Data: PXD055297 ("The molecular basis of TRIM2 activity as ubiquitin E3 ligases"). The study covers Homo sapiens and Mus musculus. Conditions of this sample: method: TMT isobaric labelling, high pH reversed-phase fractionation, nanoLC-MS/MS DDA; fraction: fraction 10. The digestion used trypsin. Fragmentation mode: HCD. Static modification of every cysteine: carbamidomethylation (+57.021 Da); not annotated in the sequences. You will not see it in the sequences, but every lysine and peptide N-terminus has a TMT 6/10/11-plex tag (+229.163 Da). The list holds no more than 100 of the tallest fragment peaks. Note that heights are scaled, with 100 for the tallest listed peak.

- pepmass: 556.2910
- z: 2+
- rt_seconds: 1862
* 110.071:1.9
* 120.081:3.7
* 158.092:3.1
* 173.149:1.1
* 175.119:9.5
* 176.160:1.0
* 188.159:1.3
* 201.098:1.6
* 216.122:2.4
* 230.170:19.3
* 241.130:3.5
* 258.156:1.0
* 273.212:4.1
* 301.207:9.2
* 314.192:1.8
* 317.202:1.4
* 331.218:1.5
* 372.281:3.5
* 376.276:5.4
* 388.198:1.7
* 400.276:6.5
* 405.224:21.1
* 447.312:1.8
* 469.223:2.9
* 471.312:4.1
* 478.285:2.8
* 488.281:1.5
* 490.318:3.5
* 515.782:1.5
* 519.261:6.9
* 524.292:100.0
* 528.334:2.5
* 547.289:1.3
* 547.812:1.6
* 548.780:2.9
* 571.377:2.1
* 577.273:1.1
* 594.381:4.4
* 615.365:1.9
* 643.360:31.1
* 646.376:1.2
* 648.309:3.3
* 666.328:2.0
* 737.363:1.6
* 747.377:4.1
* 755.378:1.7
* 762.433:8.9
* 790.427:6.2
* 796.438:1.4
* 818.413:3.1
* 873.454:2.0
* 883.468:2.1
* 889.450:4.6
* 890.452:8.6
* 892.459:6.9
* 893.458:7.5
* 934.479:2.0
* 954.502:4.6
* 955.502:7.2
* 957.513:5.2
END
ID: AVAGDFM[+15.9949]R 0.99
Modified residues: oxidation on M7 | Precursor error: -1.8 ppm | From protein: Peptidyl-prolyl cis-trans isomerase FKBP10 (Fkbp10, Q61576) | Residues: 282-289 | Species: Mus musculus | Measured neutral mass: 1110.567 Da | Order taken from the database: none
Marked peaks: 175.12: y1, 469.22: y3, 301.21: b1, 400.28: b2, 471.31: b3, 528.33: b4, 643.36: b5, 790.43: b6, 158.09: y1-NH3, 258.16: y2-CH4SO, 405.22: y3-CH4SO, 577.27: y5-CH4SO, 648.31: y6-CH4SO, 747.38: y7-CH4SO, 273.21: a1, 372.28: a2, 615.37: a5, 762.43: a6, 524.29: precursor-CH4SO 2+, 547.29: precursor-H2O 2+, 120.08: immonium F, 230.17: tag ion